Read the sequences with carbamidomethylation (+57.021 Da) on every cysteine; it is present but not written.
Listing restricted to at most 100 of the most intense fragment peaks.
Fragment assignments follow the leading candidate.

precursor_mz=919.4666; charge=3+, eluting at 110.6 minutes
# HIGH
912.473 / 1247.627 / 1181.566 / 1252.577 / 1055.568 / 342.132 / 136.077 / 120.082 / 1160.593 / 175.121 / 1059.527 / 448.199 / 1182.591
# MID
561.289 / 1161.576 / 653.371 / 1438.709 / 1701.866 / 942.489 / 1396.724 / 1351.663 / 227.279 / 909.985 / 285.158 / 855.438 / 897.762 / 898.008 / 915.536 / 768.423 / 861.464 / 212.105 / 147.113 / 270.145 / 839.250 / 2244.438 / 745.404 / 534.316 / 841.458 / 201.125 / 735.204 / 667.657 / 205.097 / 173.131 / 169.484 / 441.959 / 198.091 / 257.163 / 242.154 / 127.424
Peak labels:
| m/z | ion |
|---|---|
| 120.082 | Imm-F |
| 136.077 | Imm-Y |
| 173.131 | int. IS-CO |
| 175.121 | y1 |
| 201.125 | int. IS |
| 205.097 | int. FG |
| 285.158 | int. IGN |
| 342.132 | int. PED |
| 448.199 | b3 |
| 561.289 | b4 |
| 653.371 | y5 |
| 768.423 | y6 |
| 855.438 | y7 |
| 912.473 | y8 |
| 942.489 | b8 |
| 1055.568 | b9 |
| 1059.527 | y9 |
| 1160.593 | y10 |
| 1182.591 | b21^2 |
| 1247.627 | y11 |
| 1396.724 | b12 |
Potential peptides:
  YFHIPIGNLPEDISTFGSDLFFAR [0.99]
Formula: C131H186N30O36 | Protein: DNA polymerase epsilon catalytic subunit A (POLE, Q07864) | Residues: 1652-1675 | Order not fixed by the main ion series: Y1-H3, P5-N8, P10-D12, L20-F21, F22-A23

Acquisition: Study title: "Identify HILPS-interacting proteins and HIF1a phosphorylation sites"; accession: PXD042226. Sample source (organism): Homo sapiens. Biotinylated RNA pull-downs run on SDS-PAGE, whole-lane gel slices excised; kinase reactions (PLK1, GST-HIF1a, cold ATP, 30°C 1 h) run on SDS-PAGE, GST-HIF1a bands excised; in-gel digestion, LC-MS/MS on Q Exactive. Sample conditions: material: RNA pull-down eluate; treatment: bait: biotinylated sense HILPS RNA. Protease: trypsin. Instrument and fragmentation method: Q Exactive, HCD.